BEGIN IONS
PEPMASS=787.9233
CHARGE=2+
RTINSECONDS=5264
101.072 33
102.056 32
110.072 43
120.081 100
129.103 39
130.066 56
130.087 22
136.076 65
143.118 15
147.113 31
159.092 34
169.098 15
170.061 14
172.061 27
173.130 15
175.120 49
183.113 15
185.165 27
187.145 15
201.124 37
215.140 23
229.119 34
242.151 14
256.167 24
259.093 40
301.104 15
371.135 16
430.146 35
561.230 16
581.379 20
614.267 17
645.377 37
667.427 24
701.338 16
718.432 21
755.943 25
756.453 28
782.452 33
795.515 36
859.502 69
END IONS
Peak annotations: y1 +R = 175.120, y5 = 645.377, y5-CH4SO = 581.379, y6-CH4SO = 718.432, imm(Q) = 101.072, imm(H) = 110.072, imm(F) = 120.081, imm(W) = 159.092
Proposed sequence: WAQFFIHPLM(+15.99)IR, probability 60%
Measured neutral mass: 1573.832 Da

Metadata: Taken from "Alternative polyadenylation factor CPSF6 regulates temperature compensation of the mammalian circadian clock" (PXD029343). The sample comes from Homo sapiens. Sample conditions: strain: U-2 OS; material: cells. Protease for the digest: trypsin. Tandem mass spectra were obtained on Q Exactive HF by means of HCD fragmentation.